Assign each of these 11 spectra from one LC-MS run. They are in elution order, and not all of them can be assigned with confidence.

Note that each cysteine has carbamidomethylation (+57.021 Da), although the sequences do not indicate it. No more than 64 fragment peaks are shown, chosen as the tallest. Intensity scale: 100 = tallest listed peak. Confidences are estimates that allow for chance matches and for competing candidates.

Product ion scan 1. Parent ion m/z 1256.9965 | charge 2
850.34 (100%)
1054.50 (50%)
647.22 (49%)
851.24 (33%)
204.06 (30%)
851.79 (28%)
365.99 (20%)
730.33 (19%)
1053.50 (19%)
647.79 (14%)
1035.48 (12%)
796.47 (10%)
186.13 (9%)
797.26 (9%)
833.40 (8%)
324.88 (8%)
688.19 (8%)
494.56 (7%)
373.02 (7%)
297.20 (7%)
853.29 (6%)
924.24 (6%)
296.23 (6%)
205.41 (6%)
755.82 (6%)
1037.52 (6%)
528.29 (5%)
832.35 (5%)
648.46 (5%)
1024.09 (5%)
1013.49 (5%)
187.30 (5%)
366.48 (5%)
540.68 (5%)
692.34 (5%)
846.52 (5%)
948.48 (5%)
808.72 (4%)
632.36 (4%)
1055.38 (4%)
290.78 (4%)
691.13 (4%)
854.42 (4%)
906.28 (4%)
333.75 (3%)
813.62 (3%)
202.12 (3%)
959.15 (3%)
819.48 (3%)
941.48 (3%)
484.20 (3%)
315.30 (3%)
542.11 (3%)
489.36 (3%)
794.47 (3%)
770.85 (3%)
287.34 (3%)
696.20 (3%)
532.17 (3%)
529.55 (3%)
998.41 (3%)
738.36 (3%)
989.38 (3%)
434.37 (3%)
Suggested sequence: no reliable match

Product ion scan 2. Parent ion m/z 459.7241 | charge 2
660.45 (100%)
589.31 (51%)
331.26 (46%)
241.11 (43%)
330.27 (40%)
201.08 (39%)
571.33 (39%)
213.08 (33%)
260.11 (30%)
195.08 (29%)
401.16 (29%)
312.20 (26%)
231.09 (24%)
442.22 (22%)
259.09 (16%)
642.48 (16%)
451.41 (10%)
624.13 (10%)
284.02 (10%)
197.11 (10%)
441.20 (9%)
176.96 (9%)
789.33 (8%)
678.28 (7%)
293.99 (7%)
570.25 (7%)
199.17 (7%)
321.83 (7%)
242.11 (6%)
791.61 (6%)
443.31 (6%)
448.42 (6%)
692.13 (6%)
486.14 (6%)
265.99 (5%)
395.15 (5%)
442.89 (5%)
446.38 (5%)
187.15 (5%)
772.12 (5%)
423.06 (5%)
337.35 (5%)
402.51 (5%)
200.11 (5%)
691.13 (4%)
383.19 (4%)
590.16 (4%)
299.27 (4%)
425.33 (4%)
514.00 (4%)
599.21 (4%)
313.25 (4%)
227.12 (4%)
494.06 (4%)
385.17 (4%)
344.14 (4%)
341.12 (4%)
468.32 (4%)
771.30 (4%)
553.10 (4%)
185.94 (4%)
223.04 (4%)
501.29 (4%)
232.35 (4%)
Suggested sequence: EEAEEALK
Estimated probability: 0.99
Molecular formula: C38H63N9O17
Mass error: -0.6 ppm
Interpreted peaks: {"231.09": "a2", "241.11": "b2-H2O", "259.09": "b2", "260.11": "y2", "312.20": "b3-H2O", "330.27": "b3", "331.26": "y3", "441.20": "b4-H2O", "442.22": "y4-H2O", "570.25": "b5-H2O", "589.31": "y5", "590.16": "y5 13C", "642.48": "y6-H2O", "660.45": "y6", "771.30": "y7-H2O", "789.33": "y7"}

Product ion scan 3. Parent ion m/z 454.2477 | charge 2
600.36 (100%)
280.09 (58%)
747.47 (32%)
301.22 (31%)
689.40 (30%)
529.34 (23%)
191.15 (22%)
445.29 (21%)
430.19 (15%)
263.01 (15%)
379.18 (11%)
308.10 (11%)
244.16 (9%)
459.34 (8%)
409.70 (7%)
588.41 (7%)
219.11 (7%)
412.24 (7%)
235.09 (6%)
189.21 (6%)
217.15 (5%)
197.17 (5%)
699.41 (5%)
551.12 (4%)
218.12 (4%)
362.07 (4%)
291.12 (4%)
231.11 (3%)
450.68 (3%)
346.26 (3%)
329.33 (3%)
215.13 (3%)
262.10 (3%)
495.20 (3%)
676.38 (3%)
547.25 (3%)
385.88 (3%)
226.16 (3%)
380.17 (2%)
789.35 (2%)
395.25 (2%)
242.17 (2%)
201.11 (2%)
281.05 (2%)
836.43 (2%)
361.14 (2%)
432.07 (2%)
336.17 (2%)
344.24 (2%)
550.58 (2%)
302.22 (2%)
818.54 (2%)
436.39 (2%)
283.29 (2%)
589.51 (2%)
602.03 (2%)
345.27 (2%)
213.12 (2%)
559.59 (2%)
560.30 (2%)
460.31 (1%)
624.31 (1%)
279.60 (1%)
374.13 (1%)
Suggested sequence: AFTELQAK
Estimated probability: 0.95
Molecular formula: C41H66N10O13
Mass error: -0.3 ppm
Interpreted peaks: {"191.15": "a2", "218.12": "y2", "219.11": "b2", "346.26": "y3", "445.29": "precursor-H2O 2+", "459.34": "y4", "460.31": "y4 13C", "588.41": "y5", "589.51": "y5 13C", "689.40": "y6", "836.43": "y7"}

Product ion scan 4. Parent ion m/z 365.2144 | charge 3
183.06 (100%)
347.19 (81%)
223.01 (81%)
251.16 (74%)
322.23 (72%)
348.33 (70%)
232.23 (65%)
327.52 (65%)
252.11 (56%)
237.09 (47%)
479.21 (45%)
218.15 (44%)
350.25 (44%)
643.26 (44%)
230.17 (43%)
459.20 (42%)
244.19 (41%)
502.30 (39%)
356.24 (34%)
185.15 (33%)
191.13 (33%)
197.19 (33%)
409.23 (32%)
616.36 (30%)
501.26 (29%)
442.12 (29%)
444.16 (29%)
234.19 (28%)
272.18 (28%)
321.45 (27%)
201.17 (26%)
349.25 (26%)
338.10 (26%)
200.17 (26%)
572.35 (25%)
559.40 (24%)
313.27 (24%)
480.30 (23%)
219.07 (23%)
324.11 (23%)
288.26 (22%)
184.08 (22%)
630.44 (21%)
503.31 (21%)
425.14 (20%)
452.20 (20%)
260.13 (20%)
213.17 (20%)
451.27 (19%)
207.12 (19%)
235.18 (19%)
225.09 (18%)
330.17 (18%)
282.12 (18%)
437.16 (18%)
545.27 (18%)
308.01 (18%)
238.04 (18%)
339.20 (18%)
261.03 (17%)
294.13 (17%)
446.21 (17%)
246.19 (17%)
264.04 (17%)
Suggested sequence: LHSLALHFR
Estimated probability: 0.80
Interpreted peaks: {"223.01": "a2", "251.16": "b2", "322.23": "y2 or y5 2+", "338.10": "b3", "451.27": "b4", "459.20": "y3", "572.35": "y4", "643.26": "y5"}

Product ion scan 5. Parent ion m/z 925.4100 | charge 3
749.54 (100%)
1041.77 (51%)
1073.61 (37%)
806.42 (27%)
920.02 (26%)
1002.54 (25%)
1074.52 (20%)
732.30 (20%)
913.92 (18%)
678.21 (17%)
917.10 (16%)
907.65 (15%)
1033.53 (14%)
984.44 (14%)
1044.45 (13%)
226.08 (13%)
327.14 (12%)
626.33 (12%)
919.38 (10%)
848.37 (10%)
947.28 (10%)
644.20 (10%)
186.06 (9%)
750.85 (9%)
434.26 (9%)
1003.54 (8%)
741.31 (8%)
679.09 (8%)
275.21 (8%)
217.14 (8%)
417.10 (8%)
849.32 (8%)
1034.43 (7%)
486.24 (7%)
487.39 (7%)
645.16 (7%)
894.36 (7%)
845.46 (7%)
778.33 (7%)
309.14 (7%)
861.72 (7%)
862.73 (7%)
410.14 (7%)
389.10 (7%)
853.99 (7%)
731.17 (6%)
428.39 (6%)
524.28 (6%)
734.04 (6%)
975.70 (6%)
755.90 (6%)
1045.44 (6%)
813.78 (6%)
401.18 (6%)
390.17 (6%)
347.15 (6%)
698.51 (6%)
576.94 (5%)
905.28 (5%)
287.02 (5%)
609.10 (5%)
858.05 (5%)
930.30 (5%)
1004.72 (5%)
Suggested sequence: QGTFCVDCETYHTAASTLGSQGQAGK
Estimated probability: 0.90
Molecular formula: C114H176N34O43S2
Mass error: +0.4 ppm
Interpreted peaks: {"186.06": "b2", "275.21": "y3", "287.02": "b3", "417.10": "b4-NH3", "434.26": "b4", "732.30": "y8", "749.54": "b12 2+", "845.46": "y9", "919.38": "precursor-H2O 3+", "984.44": "y19 2+", "1033.53": "y11", "1034.43": "y11 13C", "1041.77": "y20 2+"}

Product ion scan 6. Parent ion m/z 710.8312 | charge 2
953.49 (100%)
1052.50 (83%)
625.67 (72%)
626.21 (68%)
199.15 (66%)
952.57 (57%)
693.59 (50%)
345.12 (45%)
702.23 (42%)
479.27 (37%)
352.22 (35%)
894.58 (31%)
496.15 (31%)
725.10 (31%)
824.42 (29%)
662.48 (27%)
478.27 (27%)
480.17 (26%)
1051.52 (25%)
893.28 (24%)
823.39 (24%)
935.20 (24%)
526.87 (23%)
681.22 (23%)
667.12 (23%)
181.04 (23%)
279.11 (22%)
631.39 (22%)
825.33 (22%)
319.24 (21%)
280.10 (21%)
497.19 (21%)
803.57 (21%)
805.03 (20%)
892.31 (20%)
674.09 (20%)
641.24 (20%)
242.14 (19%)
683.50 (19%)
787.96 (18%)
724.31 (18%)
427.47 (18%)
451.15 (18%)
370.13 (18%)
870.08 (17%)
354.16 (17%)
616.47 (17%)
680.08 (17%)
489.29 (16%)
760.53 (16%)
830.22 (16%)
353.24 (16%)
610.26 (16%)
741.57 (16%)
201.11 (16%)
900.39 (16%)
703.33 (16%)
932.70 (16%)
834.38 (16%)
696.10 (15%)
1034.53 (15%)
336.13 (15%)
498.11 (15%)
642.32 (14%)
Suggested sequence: none found

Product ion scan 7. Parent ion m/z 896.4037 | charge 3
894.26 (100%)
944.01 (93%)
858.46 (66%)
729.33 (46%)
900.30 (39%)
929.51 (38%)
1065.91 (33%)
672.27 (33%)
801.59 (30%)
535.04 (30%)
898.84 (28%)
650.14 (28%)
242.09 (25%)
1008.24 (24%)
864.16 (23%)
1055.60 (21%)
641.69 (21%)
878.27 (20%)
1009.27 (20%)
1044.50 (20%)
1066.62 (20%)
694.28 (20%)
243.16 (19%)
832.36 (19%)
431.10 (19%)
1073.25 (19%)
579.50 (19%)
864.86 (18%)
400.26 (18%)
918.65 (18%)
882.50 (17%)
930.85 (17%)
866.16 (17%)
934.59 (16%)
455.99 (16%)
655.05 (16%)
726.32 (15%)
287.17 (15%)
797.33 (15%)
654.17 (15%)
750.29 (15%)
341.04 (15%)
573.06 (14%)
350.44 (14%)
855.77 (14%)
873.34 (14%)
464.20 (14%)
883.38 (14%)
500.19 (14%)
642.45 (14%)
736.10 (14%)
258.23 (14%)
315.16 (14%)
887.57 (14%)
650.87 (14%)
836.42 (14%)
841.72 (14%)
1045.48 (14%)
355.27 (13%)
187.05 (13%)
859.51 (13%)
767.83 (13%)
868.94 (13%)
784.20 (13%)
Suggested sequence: unassigned

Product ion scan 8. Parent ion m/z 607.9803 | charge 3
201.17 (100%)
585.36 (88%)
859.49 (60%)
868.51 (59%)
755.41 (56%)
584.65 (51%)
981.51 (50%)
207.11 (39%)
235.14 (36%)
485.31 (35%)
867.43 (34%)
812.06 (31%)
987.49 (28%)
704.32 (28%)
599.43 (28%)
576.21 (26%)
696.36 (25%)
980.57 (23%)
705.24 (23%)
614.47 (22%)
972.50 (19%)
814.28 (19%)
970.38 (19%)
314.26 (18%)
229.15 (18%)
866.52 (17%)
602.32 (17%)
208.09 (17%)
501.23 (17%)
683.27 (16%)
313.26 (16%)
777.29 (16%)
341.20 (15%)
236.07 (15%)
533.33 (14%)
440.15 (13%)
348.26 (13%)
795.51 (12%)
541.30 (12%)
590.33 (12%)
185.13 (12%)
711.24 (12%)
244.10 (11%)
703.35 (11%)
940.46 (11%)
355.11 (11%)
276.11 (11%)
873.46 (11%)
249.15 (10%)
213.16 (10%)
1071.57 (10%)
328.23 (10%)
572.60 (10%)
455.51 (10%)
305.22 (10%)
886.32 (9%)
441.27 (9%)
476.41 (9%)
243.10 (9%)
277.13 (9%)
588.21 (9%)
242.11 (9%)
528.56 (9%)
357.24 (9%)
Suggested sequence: SLLSGPVPGEASWTHQR
Estimated probability: 0.85
Molecular formula: C80H124N24O25
Mass error: +1.2 ppm
Interpreted peaks: {"201.17": "b2", "314.26": "b3", "440.15": "y3", "541.30": "y4", "584.65": "y10 2+", "602.32": "precursor-H2O 3+", "711.24": "y13 2+", "814.28": "y6", "1071.57": "y9"}

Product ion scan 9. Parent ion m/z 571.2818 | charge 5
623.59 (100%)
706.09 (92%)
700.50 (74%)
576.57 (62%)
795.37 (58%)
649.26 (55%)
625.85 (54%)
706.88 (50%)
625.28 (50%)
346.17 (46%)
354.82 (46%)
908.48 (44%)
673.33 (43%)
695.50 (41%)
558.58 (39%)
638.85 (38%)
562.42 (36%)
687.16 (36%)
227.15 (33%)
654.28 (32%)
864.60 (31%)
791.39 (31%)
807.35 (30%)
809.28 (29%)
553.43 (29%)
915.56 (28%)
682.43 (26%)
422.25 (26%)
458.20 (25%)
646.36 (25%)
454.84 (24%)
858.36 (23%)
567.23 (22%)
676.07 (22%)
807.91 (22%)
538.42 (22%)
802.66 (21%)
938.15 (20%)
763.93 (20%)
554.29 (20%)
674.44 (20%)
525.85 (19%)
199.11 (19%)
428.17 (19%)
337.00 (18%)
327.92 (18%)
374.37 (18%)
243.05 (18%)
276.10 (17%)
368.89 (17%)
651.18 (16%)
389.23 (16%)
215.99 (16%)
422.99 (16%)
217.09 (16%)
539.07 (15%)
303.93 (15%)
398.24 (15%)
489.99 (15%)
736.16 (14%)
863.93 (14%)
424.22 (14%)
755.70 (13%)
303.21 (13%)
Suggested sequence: no confident match

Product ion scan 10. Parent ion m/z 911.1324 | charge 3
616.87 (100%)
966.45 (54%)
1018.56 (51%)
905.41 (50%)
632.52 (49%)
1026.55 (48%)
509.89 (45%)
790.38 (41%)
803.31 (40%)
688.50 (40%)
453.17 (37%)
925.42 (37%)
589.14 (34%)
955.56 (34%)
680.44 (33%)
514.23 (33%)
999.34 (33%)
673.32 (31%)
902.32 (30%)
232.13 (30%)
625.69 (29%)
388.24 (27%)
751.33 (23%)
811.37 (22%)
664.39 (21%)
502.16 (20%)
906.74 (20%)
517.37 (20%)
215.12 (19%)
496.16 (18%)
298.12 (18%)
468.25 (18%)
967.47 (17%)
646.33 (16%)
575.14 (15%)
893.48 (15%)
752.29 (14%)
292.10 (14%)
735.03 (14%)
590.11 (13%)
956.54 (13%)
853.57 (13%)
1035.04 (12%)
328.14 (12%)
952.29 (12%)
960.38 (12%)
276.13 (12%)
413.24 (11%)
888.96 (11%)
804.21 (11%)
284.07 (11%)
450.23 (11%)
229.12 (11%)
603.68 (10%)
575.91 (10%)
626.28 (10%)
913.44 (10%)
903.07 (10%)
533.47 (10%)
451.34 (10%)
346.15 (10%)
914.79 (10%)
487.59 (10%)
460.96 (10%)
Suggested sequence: YKPAPLATLPSTLDPAEYDVSPETR
Estimated probability: 0.90
Molecular formula: C123H191N29O41
Mass error: +0.1 ppm
Interpreted peaks: {"276.13": "y2", "292.10": "b2", "388.24": "y3-NH3", "502.16": "y4", "589.14": "y5", "590.11": "y5 13C", "632.52": "y11 2+", "688.50": "y6", "735.03": "b14 2+", "803.31": "y7", "804.21": "y7 13C", "888.96": "y16 2+", "905.41": "precursor-H2O 3+", "955.56": "b9", "956.54": "b9 13C", "966.45": "y8", "967.47": "y8 13C"}

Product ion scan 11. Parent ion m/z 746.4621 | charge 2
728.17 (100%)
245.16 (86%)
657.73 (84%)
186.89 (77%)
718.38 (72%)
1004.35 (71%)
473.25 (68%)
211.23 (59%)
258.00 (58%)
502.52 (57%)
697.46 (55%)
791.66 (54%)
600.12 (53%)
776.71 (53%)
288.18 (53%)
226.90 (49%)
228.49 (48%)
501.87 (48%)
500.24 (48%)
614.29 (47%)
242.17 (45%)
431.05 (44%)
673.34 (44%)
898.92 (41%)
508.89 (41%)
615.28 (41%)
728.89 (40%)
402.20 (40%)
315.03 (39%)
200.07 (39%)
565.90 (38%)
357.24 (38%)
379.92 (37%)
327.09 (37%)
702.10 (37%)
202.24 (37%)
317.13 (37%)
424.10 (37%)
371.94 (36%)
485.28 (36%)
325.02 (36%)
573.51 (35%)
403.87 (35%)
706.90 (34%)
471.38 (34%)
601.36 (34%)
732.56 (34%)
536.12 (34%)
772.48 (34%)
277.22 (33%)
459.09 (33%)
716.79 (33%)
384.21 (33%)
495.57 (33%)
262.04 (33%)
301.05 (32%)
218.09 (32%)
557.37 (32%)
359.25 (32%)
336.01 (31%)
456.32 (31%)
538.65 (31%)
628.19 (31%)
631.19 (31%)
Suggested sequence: no peptide assigned

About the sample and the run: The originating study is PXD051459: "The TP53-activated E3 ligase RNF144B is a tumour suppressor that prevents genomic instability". Taxonomy: Mus musculus. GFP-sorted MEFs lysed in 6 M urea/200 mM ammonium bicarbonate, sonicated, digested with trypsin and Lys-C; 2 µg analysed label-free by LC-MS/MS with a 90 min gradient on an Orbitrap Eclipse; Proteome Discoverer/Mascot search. The protein sample was treated with trypsin for digestion. The instrument was Orbitrap Eclipse, and the fragmentation method was HCD. MS2 resolution: low (0.5 m/z tolerance).